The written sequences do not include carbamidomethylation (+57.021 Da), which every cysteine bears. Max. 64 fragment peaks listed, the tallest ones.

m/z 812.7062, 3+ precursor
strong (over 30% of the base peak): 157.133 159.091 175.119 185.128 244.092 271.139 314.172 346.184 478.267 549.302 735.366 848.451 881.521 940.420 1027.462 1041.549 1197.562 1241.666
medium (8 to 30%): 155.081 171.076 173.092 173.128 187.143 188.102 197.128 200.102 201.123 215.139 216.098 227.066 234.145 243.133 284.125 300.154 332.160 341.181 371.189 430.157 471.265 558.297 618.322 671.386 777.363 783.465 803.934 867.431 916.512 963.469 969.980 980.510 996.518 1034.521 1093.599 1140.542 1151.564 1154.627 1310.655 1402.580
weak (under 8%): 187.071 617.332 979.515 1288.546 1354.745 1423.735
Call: NTQGFTHMGGEGANWIGEAPFSK
Assignment confidence: good, 90%
Not ruled out: n/a
Modified residues: none
Theoretical neutral mass: 2435.0964 Da
Precursor error: +0.1 ppm
Share of listed intensity explained: 29%
Bonds covered: 8 of 22
Source protein: Pyruvate ferredoxin/flavodoxin oxidoreductase family protein (SPO1873, Q5LS95)
Protein positions: 467-489
Species: Ruegeria pomeroyi
Precursor neutral mass: 2435.097 Da
Peaks accounted for: 735.366 y7; 478.267 y4; 159.091 Imm-W; 848.451 y8; 244.092 internal GGE; 549.302 y5; 234.145 y2; 1402.580 b14; 188.102 a2; 216.098 b2; 371.189 internal IGEA; 332.160 internal PFS; 300.154 internal IGE; 1034.521 y9; 1288.546 b13

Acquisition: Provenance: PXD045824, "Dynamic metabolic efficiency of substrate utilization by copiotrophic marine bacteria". Organisms in this study: Alteromonas macleodii and Ruegeria pomeroyi DSS-3. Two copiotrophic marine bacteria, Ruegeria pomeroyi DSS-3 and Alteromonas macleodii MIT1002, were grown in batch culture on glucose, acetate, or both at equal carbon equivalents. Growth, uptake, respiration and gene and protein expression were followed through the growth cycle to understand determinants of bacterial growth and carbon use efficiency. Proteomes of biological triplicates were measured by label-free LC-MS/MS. Sample conditions: strain: DSS-3; material: cells; medium: acetate. Digestion enzyme: trypsin. The instrument used was Orbitrap Fusion.